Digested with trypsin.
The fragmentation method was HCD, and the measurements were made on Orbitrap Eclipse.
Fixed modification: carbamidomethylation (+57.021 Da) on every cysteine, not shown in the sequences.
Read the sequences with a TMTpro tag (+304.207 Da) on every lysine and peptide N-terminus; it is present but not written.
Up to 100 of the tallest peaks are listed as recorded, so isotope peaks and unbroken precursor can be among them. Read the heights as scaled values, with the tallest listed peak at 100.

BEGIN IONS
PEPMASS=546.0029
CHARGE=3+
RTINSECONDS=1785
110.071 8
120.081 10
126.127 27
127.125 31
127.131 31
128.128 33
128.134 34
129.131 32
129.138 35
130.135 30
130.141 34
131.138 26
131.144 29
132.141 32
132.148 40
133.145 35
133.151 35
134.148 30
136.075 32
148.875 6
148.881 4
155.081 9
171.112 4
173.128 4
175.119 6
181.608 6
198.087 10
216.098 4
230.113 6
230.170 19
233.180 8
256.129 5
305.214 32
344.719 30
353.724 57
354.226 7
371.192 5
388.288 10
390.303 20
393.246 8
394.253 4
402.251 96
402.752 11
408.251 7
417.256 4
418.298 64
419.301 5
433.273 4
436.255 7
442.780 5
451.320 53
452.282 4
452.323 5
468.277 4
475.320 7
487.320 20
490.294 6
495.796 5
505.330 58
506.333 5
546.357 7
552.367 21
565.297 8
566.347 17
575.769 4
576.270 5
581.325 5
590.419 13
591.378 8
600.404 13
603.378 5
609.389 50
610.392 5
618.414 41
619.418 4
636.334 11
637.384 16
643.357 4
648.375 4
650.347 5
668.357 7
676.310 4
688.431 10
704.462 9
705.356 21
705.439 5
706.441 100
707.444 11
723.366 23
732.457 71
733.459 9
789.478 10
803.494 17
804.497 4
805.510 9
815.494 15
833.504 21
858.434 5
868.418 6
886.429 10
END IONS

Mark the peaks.
451.320,y1 +K
552.367,y2 +T
609.389,y3 +G
706.441,y4 +P
353.724,y4²⁺
803.494,y5 +P
402.251,y5²⁺
418.298,b1 +I
505.330,b2 +S
618.414,b3 +L
732.457,b4 +N
833.504,b5 +T
591.378,y3-H2O
688.431,y4-H2O
344.719,y4-H2O²⁺
393.246,y5-H2O²⁺
487.320,b2-H2O
600.404,b3-H2O
815.494,b5-H2O
390.303,a1
590.419,a3
704.462,a4
805.510,a5
155.081,internal PG
198.087,internal NT-H2O
216.098,internal NT
256.129,internal PGT
305.214,cleaved tag
126.127,tag reporter
127.125,tag reporter
127.131,tag reporter
128.128,tag reporter
128.134,tag reporter
129.131,tag reporter
129.138,tag reporter
130.135,tag reporter
130.141,tag reporter
131.138,tag reporter
131.144,tag reporter
132.141,tag reporter
132.148,tag reporter
133.145,tag reporter
133.151,tag reporter
134.148,tag reporter
354.226,y4²⁺ isotope
402.752,y5²⁺ isotope
419.301,b1 isotope
452.323,y1 isotope
506.333,b2 isotope
610.392,y3 isotope
619.418,b3 isotope
707.444,y4 isotope
733.459,b4 isotope
804.497,y5 isotope

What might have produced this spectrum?
ISLNTPPGTK - near certain

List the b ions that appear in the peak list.
b1, b2, b3, b4 and b5.

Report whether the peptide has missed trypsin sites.
None present.